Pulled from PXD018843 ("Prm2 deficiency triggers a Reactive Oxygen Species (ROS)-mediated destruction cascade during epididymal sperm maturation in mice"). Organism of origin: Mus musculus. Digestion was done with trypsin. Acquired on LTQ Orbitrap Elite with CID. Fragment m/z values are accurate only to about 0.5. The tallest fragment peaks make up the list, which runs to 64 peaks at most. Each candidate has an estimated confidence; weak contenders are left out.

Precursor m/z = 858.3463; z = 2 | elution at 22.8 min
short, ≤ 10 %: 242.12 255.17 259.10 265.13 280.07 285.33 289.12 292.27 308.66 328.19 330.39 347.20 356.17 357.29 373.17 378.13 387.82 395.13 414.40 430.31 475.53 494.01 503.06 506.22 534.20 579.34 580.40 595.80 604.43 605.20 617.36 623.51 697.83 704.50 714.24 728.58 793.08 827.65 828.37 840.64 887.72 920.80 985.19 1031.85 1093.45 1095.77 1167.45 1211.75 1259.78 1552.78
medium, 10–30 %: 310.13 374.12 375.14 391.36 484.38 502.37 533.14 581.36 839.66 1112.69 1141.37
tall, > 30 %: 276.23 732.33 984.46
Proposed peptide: DDPEM[+15.9949]QPTYEM[+15.9949]AEK
Confidence: 99%
Runners-up: none
Mods: oxidation on M5 and oxidation on M11; Calculated mass: 1714.6702 Da; Precursor error: +4.6 ppm; Share of listed intensity explained: 42%; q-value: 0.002; Protein match: Radial spoke head protein 6 homolog A (Rsph6a, Q8CDR2); Neutral mass: 1714.678 Da; Residues the ladder does not order: D1-P3, E4-M5, P7-Y9, E10-M11, E13-K14
Peak annotations: {"y8": 984.46, "y2": 276.23, "b6": 732.33, "y9": 1112.69, "b3-H2O": 310.13, "y5": 623.51, "b5": 604.43, "b9": 1093.45, "y3": 347.20, "y2-NH3": 259.10, "b6-H2O": 714.24, "b3": 328.19}